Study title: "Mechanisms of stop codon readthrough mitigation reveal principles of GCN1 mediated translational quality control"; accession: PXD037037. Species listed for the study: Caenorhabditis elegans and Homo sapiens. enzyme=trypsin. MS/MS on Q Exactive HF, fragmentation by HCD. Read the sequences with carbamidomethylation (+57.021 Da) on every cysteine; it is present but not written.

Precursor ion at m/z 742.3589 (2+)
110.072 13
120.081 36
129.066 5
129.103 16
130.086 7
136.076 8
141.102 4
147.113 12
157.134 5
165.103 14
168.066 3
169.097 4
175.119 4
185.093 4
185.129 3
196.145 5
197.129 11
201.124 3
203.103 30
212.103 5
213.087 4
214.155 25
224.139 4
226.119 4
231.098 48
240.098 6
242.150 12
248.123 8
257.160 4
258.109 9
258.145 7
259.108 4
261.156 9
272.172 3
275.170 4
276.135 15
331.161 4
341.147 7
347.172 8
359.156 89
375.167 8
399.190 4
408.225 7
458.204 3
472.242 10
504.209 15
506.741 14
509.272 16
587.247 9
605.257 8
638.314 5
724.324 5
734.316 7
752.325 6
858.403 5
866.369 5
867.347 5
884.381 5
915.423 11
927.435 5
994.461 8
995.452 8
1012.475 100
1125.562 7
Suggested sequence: TEQLPGGYETFNK (confidence 99%)
Modifications: none; Chemical formula: C66H98N16O23; Calculated monoisotopic mass: 1482.6991 Da; Precursor error: +2.8 ppm; Explained intensity: 74%; Backbone bonds with an ion: 10 of 12; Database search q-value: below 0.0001; Protein: Protein pat-12 (pat-12, Q95QA6); Residues: 610-622; Residues whose order the peaks leave open: T1-E2, G7-Y8
Interpreted peaks:
  1012.48 y9
  359.16 b3
  231.10 b2
  120.08 immonium F
  203.10 a2
  214.16 int(QL-CO)
  509.27 y4
  129.10 y1-H2O
  504.21 int(PGGYE)
  506.74 y9 2+
  147.11 y1
  242.15 int(QL)
  915.42 y8
  472.24 b4
  261.16 y2
  258.11 int(EQ)
  605.26 int(PGGYET)
  995.45 y9-NH3
  136.08 immonium Y
  375.17 int(PGGY)
  994.46 y9-H2O
  1125.56 y10
  130.09 y1-NH3
  341.15 b3-H2O
  408.23 y3
  240.10 int(EQ-H2O)
  858.40 y7
  212.10 int(PGG)
  638.31 y5
  331.16 a3
  213.09 b2-H2O